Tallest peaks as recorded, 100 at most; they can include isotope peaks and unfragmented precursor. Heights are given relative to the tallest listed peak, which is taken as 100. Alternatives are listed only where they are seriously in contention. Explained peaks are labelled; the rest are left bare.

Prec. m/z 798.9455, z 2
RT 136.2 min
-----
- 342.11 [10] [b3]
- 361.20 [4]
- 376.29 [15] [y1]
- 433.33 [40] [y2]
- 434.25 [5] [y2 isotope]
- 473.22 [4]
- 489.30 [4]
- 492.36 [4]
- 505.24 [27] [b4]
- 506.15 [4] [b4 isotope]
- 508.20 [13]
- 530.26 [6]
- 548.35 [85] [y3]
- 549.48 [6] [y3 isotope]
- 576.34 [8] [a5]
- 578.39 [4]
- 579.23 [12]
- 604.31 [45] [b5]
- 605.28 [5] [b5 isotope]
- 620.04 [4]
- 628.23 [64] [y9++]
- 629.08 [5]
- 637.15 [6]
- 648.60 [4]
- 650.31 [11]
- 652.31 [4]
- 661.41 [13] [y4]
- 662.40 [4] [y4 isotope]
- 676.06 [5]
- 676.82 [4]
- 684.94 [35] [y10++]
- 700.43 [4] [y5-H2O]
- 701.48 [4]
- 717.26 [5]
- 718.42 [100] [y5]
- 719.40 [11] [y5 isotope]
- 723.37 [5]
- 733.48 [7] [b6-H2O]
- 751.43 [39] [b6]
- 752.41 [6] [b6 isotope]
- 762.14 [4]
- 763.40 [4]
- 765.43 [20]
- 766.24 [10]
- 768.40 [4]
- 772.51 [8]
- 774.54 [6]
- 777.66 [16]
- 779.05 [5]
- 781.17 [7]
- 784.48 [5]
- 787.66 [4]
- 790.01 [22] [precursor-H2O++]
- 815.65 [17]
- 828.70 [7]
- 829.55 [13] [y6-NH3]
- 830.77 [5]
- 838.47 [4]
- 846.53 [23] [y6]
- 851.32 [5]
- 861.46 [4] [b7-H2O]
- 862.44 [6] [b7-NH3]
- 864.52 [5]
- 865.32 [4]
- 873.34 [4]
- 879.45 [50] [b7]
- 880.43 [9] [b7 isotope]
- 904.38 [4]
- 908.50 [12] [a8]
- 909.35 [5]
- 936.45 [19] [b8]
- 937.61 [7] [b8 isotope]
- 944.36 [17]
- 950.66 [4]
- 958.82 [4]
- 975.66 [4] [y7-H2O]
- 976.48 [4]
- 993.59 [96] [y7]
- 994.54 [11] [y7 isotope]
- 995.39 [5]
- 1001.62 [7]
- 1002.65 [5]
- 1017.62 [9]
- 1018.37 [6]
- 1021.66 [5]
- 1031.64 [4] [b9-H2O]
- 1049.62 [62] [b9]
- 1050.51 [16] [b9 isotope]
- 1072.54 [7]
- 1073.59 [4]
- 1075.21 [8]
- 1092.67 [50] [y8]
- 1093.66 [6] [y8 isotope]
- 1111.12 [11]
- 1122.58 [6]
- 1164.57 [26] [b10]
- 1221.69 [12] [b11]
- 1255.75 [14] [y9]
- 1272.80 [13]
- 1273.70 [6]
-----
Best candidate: DILYVFQGIDGK[+229.1629]
Confidence: 0.99
Alternative assignments: none found
Mods: a TMT 6/10/11-plex tag on K12 | Calculated monoisotopic mass: 1595.8762 Da | Mass error: +0.2 ppm | Intensity explained: 73% | Bond coverage: 10 of 11 | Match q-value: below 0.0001 | Protein: Gamma-tubulin complex component 3 (TUBGCP3, Q96CW5) | Residues: 253-264 | Species: Homo sapiens | Residues whose order the peaks leave open: D1-I2

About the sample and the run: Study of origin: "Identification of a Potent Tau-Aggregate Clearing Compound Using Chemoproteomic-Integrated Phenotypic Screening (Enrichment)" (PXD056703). The material is from Homo sapiens. Digestion protease: trypsin. The fragmentation method was CID, and the measurements were made on Orbitrap Fusion Lumos. Expect fragment mass errors of up to 0.5 m/z.